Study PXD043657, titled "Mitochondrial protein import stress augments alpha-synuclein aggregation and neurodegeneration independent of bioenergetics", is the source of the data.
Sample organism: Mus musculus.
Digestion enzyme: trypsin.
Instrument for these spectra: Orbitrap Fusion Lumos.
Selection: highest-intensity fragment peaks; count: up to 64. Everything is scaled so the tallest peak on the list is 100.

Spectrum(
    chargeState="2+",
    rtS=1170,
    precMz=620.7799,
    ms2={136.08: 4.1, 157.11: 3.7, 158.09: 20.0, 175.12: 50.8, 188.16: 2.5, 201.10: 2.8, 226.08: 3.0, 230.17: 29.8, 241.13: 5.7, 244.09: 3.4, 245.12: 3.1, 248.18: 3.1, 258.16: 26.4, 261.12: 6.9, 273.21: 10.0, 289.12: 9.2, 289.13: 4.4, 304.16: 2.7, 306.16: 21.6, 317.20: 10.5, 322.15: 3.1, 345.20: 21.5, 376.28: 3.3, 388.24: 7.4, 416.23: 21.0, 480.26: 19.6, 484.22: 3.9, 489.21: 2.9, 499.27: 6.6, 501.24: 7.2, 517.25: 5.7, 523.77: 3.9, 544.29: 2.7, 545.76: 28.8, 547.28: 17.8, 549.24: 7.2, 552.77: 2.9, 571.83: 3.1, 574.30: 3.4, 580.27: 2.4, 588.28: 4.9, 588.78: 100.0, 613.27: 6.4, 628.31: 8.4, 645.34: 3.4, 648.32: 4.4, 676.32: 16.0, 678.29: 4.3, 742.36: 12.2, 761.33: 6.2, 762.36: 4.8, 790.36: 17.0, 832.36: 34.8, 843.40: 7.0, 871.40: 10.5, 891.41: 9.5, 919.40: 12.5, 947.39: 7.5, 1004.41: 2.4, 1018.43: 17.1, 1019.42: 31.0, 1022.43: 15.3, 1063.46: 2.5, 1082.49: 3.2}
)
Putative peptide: [+229.1629]-DAMENEM[+15.9949]R
Match confidence: leaning
Next best: [+229.1629]-DAM[+15.9949]ENEMR [doubtful]
The peaks do not settle the modification site.
Protein: MICOS complex subunit Mic60 (Immt, Q8CAQ8)
Position in protein: 472-479
Taxon: Mus musculus
Observed mass: 1239.545 Da
Assigned peaks, taking the likeliest candidate:
157.11,y1-H2O
158.09,y1-NH3
175.12,y1
230.17,tag ion
258.16,y2-CH4SO
317.20,a1
322.15,y2
345.20,b1
388.24,a2
416.23,b2
501.24,y4-CH4SO
547.28,b3
588.78,prec-CH4SO^2
648.32,a4
676.32,b4
761.33,y6-CH4SO
762.36,a5
790.36,b5
832.36,y7-CH4SO
891.41,a6
919.40,b6